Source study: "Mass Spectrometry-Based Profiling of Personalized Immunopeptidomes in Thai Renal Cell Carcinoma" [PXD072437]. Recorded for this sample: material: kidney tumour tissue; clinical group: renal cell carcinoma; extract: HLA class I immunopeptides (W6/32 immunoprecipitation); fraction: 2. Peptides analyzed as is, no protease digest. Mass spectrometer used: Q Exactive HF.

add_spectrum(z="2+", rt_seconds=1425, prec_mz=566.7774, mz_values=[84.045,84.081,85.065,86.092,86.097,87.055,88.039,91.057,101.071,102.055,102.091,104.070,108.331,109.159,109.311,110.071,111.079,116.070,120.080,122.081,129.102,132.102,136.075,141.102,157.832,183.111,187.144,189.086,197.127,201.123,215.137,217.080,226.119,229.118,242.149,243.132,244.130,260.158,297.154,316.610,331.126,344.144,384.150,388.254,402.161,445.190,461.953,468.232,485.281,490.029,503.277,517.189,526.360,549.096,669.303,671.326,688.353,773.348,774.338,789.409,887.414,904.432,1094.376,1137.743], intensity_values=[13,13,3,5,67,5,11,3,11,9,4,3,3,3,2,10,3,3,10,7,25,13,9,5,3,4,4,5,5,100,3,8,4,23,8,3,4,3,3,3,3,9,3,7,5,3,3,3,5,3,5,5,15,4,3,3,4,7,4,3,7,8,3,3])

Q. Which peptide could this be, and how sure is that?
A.
1) DLDTNADKQL: 99%

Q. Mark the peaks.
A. 132.10 y1+, 260.16 y2+, 388.25 y3+, 503.28 y4+, 688.35 y6+, 789.41 y7+, 904.43 y8+, 229.12 b2+, 344.14 b3+, 445.19 b4+, 242.15 y2-H2O+, 243.13 y2-NH3+, 671.33 y6-NH3+, 887.41 y8-NH3+, 88.04 a1+, 201.12 a2+, 189.09 int DT-CO, 217.08 int DT, 244.13 int DK, 331.13 int DTN, 402.16 int DTNA, 84.05 Imm-Q-NH3, 84.08 Imm-K-NH3, 86.10 Imm-L/I, 87.06 Imm-N, 101.07 Imm-Q

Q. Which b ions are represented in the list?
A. b2, b3 and b4.